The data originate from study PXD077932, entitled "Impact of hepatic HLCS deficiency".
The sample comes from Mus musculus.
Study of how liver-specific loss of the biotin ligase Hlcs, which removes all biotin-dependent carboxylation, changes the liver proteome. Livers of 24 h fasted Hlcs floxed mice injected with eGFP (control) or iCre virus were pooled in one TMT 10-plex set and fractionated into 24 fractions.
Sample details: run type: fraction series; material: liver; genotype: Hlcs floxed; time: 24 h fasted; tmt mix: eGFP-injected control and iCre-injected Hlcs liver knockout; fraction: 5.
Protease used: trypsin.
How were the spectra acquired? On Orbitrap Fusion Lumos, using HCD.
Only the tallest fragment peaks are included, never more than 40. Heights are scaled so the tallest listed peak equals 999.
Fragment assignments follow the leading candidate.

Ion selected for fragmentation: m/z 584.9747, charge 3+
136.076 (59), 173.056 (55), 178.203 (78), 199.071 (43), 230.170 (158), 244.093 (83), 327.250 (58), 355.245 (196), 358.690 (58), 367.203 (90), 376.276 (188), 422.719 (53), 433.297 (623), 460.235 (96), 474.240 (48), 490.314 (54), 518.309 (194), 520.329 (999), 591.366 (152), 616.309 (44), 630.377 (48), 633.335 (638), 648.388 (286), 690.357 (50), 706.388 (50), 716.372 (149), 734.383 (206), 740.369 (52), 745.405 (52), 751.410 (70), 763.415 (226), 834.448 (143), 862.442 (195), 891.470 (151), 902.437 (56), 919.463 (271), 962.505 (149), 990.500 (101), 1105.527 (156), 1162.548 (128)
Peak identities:
376.276  y1 +K(+229.16)
433.297  y2 +G
520.329  y3 +S
591.366  y4 +A
648.388  y5 +G
763.415  y6 +D
834.448  y7 +A
891.470  y8 +G
355.245  b3 +RVV
518.309  b4 +Y
633.335  b5 +D
734.383  b6 +T
862.442  b7 +Q
919.463  b8 +G
460.235  b8 2+
990.500  b9 +A
1105.527  b10 +D
1162.548  b11 +G
630.377  y5-H2O
745.405  y6-H2O
740.369  y13-H2O 2+
616.309  b5-NH3
716.372  b6-H2O
358.690  b6-H2O 2+
422.719  b7-H2O 2+
902.437  b8-NH3
327.250  a3
490.314  a4
706.388  a6
962.505  a9
173.056  int(DG)
244.093  int(GAD)
136.076  immonium Y
230.170  whole tag
Interpretation: RVVYDTQGADGASGK(+229.16), 0.99
Intensity explained: 94%
From protein: Ras-related protein Rab-27B (Rab27b, Q99P58)
Organism: Mus musculus
Precursor neutral mass: 1751.902 Da